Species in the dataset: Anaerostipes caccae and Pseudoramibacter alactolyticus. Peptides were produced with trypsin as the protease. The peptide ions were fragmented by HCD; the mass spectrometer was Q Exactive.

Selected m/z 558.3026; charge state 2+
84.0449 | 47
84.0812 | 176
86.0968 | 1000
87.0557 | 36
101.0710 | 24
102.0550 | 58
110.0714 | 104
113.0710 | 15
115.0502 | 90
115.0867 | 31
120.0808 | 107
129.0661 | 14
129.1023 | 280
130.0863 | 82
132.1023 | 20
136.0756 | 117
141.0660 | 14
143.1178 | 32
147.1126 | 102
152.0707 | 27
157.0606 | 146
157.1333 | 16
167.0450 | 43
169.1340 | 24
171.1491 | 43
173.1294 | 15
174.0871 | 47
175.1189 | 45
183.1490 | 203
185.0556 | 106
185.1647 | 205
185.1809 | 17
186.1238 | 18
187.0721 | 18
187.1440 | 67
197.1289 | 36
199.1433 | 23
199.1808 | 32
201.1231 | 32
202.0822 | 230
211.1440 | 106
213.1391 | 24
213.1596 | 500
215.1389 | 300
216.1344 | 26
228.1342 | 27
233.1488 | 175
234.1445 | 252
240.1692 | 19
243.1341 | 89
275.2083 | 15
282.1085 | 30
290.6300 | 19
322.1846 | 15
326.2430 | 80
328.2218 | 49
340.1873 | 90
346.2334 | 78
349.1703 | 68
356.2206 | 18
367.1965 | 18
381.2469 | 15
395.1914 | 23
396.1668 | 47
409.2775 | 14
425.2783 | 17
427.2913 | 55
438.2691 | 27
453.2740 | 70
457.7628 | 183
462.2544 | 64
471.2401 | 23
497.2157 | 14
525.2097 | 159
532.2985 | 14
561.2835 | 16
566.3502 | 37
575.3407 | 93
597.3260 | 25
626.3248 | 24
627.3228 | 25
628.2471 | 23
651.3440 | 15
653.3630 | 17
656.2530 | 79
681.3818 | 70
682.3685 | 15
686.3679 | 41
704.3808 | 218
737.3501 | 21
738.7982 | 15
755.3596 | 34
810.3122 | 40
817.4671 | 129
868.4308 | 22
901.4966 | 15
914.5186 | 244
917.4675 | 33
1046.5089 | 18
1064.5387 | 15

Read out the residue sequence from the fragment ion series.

Precursor m/z = 558.3026, charge = 2+, neutral mass = 1114.591 Da.

The y series is read from the C-terminus and starts from water plus a proton (19.018):
y1 147.1126: +128.0948 = K
y2 234.1445: +87.0319 = S
y3 349.1703: +115.0258 = D
y4 462.2544: +113.0841 = L/I
y5 575.3407: +113.0863 = L/I
y6 704.3808: +129.0401 = E
y7 817.4671: +113.0863 = L/I
y8 914.5186: +97.0515 = P
Step from the last y ion to MH+: 201.08 = a gap consistent with N + S

These singly charged ions give only part of the sequence: <gap 201.08>PLELLDSK. L stands for leucine or isoleucine, which have the same mass.

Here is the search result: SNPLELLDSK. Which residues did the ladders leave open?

Gap 201.08 -> SN (201.075)
Peptide mass: 1114.587 Da (calculated).

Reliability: 0.99
Matched peaks: imm(E-H2O) 84.0449, imm(K-NH3) 84.0812, imm(L/I) 86.0968, imm(N) 87.0557, imm(E) 102.0550, y1-H2O 129.1023, y1-NH3 130.0863, y1 147.1126, a2 174.0871, b2-NH3 185.0556, b2 202.0822, y2-H2O 216.1344, y2 234.1445, b3-NH3 282.1085, internal-PLE 340.1873, y3 349.1703, internal-LEL 356.2206, b4-NH3 395.1914, y8²⁺ 457.7628, y4 462.2544, internal-PLELL 566.3502, y5 575.3407, internal-PLELLD 681.3818, y6-H2O 686.3679, y6 704.3808, y7 817.4671, y8 914.5186